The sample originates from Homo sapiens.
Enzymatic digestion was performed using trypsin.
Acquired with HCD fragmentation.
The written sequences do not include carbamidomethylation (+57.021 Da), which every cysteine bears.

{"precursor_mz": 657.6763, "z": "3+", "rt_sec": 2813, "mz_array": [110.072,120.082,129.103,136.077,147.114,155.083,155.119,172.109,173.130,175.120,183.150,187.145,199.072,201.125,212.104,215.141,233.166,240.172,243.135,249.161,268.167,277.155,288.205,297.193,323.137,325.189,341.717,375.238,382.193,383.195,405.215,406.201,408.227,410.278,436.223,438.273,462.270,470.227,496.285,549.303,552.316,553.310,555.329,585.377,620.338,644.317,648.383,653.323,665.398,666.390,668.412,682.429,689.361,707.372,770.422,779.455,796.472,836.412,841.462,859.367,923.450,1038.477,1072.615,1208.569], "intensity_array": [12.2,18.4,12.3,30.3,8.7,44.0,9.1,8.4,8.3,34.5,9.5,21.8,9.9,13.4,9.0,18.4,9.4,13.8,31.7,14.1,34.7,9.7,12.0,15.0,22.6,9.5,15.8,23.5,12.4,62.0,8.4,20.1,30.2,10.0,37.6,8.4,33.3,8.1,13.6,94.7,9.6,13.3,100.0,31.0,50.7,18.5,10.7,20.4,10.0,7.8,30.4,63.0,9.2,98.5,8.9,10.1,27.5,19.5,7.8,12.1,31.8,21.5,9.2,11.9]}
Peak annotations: 175.120 (y1), 288.205 (y2), 375.238 (y3), 462.270 (y4), 549.303 (y5), 620.338 (y6), 707.372 (y7), 836.412 (y8), 923.450 (y9), 1038.477 (y10), 1208.569 (y12), 653.323 (y13 2+), 383.195 (b4), 666.390 (b7), 689.361 (y7-H2O), 644.317 (y13-H2O 2+), 648.383 (b7-H2O), 201.125 (a2), 212.104 (internal-GPG), 268.167 (internal-PGI), 325.189 (internal-GPGI), 470.227 (internal-PGLDS)
Match: VQ[Deamidated]GPGILPGLDSESASSSIR - 98%
Modified residues: deamidation on Q2
Molecular formula: C83H139N23O32
Share of listed intensity explained: 44%
Protein: Proton-activated chloride channel (PACC1, Q9H813)
Position in protein: 37-56